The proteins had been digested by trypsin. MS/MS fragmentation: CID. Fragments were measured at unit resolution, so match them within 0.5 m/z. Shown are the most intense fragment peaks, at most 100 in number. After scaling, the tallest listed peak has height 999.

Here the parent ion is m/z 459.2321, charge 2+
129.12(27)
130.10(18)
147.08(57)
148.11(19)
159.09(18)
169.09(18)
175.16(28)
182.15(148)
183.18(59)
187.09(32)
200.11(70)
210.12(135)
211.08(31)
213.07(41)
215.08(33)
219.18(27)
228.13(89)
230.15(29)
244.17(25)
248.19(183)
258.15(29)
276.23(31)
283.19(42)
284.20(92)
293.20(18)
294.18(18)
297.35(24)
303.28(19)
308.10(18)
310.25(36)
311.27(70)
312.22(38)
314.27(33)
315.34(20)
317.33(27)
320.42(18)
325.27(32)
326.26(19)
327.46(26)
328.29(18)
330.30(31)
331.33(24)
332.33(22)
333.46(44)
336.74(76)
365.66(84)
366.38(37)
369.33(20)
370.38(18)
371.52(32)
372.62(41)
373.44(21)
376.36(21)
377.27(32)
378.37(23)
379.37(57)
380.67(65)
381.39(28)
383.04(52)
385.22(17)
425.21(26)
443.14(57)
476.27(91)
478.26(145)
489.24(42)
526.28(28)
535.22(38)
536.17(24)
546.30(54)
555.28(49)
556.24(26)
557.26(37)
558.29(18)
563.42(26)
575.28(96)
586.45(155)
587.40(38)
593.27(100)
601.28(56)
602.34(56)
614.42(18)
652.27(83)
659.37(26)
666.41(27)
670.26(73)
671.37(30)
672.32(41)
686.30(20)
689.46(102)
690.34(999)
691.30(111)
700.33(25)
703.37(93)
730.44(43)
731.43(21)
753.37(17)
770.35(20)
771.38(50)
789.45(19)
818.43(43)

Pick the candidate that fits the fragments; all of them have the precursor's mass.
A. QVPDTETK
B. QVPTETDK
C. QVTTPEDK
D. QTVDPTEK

Answer: A
Counting the matched b and y ions gives 12 for A, 9 for B, 6 for C and 6 for D.

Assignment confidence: secure
Identified fragments:
y1-18 129.12
y1 147.08
a2 200.11
b2-18 210.12
b2 228.13
y2-18 230.15
y2 248.19
b3 325.27
y3 377.27
y4 478.26
y5-18 575.28
y5 593.27
b6-18 652.27
b6 670.26
b6 isotope 671.37
y6-18 672.32
y6 690.34
y6 isotope 691.30